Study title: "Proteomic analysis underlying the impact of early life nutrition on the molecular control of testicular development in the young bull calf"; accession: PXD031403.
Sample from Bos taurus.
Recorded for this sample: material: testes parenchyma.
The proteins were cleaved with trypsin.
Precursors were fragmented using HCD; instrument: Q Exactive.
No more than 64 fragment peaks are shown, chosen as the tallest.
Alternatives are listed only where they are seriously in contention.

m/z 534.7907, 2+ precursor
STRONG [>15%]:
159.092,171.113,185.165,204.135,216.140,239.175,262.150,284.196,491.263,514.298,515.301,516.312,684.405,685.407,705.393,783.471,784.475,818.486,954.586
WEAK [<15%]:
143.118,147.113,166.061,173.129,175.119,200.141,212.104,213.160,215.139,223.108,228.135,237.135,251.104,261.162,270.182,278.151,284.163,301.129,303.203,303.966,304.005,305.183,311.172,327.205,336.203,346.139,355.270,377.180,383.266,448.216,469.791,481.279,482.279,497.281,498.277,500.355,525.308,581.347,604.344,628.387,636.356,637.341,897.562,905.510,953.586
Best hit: YSLTIWTGK, probability 0.90
Molecular formula: C51H77N11O14
Error: +1.6 ppm
Explained intensity: 15%
Cleavages seen: 8 of 8
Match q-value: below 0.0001
Precursor neutral mass: 1067.567 Da
Fragment assignments: y1 +K (147.113) | y2 +G (204.135) | y3 +T (305.183) | y4 +W (491.263) | y5 +I (604.344) | y6 +T (705.393) | y7 +L (818.486) | y8 +S (905.510) | b2 +YS (251.104) | a2 (223.108) | W immonium (159.092)
Likely interfering peptide: IGIVGLPNVGK, charge 2, m/z 533.84; its peaks: b2 (171.113) | b3 (284.196) | y3 (303.203) | b4 (383.266) | y5 (514.298) | y7 (684.405) | y8 (783.471) | y10 (953.586)